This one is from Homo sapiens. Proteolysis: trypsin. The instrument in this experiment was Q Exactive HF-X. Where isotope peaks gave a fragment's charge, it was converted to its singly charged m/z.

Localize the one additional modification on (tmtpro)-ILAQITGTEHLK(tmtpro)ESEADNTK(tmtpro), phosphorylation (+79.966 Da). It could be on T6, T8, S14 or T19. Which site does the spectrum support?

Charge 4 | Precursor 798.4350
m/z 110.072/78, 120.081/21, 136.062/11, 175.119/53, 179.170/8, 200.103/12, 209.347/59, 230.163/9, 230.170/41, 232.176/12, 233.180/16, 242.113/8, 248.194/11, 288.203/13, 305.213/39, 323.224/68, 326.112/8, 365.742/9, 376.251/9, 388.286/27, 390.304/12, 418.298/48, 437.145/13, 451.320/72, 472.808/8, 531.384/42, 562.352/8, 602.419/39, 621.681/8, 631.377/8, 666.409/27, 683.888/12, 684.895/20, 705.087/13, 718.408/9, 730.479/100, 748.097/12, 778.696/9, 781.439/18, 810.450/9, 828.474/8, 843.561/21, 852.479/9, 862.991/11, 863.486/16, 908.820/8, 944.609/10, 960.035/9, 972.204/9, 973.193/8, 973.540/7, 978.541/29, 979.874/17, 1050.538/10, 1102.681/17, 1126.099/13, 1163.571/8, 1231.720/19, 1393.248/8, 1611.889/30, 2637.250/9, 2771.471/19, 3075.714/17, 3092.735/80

y3 at 666.409, y4 at 781.439 and y5 at 852.479: consistent with S14, not with T19. The observation of b10^2+ at 684.895, b8 at 1102.681 and b9 at 1231.720 is consistent with S14 and inconsistent with T8. The signal assigned to b10^2+ at 684.895, b8 at 1102.681 and b9 at 1231.720 is compatible with S14 and not with T6. Modification site S14, peptide (tmtpro)-ILAQITGTEHLK(tmtpro)ES(ph)EADNTK(tmtpro).

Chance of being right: 0.99
Fragment annotation:
110.072 → Imm-H
200.103 → internal-AQ
305.213 → whole tag
390.304 → a1
418.298 → b1
451.320 → y1
531.384 → b2
562.352 → internal-K(tmtpro)E
602.419 → b3
666.409 → y3
684.895 → b10^2+
730.479 → b4
781.439 → y4
843.561 → b5
852.479 → y5
862.991 → y10-98^2+
863.486 → y10-98^2+ iso1
944.609 → b6
1050.538 → y7-98
1102.681 → b8
1231.720 → b9
1611.889 → y9-98